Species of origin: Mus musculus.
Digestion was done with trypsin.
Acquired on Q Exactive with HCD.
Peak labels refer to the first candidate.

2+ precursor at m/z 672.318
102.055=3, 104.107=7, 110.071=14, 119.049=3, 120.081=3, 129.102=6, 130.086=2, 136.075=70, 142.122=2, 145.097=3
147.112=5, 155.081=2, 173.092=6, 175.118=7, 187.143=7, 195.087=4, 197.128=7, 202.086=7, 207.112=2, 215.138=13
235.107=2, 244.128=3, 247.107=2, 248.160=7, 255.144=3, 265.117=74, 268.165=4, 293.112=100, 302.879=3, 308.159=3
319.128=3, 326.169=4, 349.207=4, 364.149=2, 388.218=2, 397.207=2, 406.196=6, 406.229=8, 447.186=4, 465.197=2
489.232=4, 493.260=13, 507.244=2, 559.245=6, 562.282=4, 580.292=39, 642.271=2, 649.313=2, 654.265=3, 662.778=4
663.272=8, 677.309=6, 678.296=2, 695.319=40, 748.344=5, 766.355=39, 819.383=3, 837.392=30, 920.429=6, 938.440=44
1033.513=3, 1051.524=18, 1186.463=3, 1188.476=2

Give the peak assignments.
[(147.112, "y1"), (248.160, "y2"), (349.207, "y3"), (406.229, "y4"), (493.260, "y5"), (580.292, "y6"), (695.319, "y7"), (766.355, "y8"), (837.392, "y9"), (938.440, "y10"), (1051.524, "y11"), (293.112, "b2"), (406.196, "b3"), (507.244, "b4"), (649.313, "b6"), (129.102, "y1-H2O"), (130.086, "y1-NH3"), (388.218, "y4-H2O"), (562.282, "y6-H2O"), (677.309, "y7-H2O"), (678.296, "y7-NH3"), (748.344, "y8-H2O"), (819.383, "y9-H2O"), (920.429, "y10-H2O"), (1033.513, "y11-H2O"), (489.232, "b4-H2O"), (265.117, "a2"), (145.097, "internal TA-CO"), (155.081, "internal TA-H2O"), (173.092, "internal TA"), (187.143, "internal IT-CO"), (197.128, "internal IT-H2O"), (215.138, "internal IT"), (244.128, "internal TAA"), (102.055, "Imm-E"), (136.075, "Imm-Y")]

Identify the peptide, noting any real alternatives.
YEITAAN[Deamidated]SSGTTK
Estimated confidence: 0.99

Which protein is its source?
Titin (Ttn, A2ASS6), residues 28336 to 28348.